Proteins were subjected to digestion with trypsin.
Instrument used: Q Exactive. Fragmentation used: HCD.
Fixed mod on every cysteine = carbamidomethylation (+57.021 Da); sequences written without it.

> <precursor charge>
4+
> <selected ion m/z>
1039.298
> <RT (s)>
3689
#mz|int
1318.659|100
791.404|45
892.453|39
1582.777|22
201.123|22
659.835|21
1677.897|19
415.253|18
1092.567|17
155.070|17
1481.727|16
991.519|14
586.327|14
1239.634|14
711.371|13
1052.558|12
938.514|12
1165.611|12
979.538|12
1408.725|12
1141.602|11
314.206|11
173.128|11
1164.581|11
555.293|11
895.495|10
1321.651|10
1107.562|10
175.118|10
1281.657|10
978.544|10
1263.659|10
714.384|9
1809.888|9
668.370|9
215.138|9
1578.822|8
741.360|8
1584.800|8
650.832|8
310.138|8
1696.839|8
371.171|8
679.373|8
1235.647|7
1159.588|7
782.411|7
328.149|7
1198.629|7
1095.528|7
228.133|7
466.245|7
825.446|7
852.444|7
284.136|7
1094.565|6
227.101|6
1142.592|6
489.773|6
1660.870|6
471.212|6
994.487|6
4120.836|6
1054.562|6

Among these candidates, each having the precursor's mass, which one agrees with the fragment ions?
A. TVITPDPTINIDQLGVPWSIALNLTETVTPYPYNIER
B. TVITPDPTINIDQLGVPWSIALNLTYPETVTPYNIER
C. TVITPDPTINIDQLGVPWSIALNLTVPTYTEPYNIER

Select B (TVITPDPTINIDQLGVPWSIALNLTYPETVTPYNIER). b and y ions that find a matching peak: 15 for A, 19 for B and 15 for C.

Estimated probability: 99%
Peak labels: a2 (173.128); y1 (175.118); b2 (201.123); int(IT) (215.138); int(PE) (227.101); int(IN) (228.133); int(PDP) (310.138); b3 (314.206); int(PET) (328.149); int(PWS) (371.171); b4 (415.253); int(PWSIA) (555.293); y11-H2O^2+ (650.832); y11^2+ (659.835); int(PWSIAL) (668.370); y12^2+ (741.360); y6 (791.404); y7 (892.453); b9 (938.514); y8 (991.519); b10 (1052.558); y9 (1092.567); b12-NH3 (1263.659); y11 (1318.659); b13 (1408.725); y12 (1481.727); b15 (1578.822); y13 (1582.777); b16-NH3 (1660.870); b16 (1677.897); y15 (1809.888)